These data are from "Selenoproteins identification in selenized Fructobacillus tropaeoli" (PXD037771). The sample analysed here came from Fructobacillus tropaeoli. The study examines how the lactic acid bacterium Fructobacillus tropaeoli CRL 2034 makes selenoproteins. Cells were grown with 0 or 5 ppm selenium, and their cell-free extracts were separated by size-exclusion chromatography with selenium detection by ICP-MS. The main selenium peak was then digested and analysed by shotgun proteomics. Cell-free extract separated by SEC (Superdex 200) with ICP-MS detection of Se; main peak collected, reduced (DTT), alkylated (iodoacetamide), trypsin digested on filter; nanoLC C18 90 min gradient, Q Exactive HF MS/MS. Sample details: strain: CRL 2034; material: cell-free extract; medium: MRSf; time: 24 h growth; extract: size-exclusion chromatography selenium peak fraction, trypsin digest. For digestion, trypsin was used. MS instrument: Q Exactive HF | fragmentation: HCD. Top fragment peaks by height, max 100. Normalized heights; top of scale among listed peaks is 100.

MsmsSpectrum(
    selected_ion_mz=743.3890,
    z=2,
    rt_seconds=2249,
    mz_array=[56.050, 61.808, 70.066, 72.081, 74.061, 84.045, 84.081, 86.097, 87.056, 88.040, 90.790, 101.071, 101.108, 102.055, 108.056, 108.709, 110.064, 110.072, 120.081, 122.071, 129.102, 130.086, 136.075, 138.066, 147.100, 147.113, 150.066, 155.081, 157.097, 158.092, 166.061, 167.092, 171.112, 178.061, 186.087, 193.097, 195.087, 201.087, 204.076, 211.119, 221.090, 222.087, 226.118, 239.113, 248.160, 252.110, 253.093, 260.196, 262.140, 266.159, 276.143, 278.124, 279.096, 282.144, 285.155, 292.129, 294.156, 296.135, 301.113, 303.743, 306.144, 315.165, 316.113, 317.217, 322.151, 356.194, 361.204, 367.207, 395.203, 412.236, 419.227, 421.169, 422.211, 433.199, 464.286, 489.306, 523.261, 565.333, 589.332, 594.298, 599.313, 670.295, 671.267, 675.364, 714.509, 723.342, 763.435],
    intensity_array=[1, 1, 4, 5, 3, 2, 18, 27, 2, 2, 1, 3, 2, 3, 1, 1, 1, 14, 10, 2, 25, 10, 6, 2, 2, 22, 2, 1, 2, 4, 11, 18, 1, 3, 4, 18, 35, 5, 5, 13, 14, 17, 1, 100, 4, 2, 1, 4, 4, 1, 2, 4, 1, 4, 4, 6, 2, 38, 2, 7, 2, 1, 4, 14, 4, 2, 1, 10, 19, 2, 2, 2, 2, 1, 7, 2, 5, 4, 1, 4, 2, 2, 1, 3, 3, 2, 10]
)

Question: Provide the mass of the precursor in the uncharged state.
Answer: Subtract 1.00728 from the m/z and multiply the result by 2: 1484.763 Da.

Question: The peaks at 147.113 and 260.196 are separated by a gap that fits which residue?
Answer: Difference 113.083, in line with leucine or isoleucine (L/I) (residue mass 113.084).

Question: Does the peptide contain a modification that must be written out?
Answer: None to report.

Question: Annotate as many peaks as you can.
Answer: y1 +K at 147.11 | y2 +L at 260.20 | y3 +G at 317.22 | y4 +F at 464.29 | y5 +T at 565.33 | y7 +PT at 763.44 | b2 +TH at 239.11 | b3 +G at 296.14 | b4 +V at 395.20 | b5 +Q at 523.26 | b6 +A at 594.30 | b7 +E at 723.34 | y1-H2O at 129.10 | y1-NH3 at 130.09 | b3-H2O at 278.12 | a1 at 74.06 | a2 at 211.12 | a4 at 367.21 | internal-GV at 157.10 | internal-HG-CO at 167.09 | internal-GL at 171.11 | internal-HG at 195.09 | internal-AE at 201.09 | internal-GVQ at 285.16 | internal-HGV at 294.16 | internal-TFG at 306.14 | internal-GVQA at 356.19 | internal-TFGL at 419.23 | internal-HGVQ at 422.21 | imm P at 70.07 | imm V at 72.08 | imm E-H2O at 84.05 | imm K-NH3 at 84.08 | imm L/I at 86.10 | imm Q at 101.07 | imm K at 101.11 | imm E at 102.06 | imm H at 110.07 | imm F at 120.08

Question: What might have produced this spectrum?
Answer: THGVQAEPTTFGLK
Confidence: secure
Likely also present: GYAEDYLGEKVDK (2+), giving b2 at 221.09 | y2 at 262.14 | b3 at 292.13 | b4 at 421.17 | y4 at 489.31 | y6 at 675.36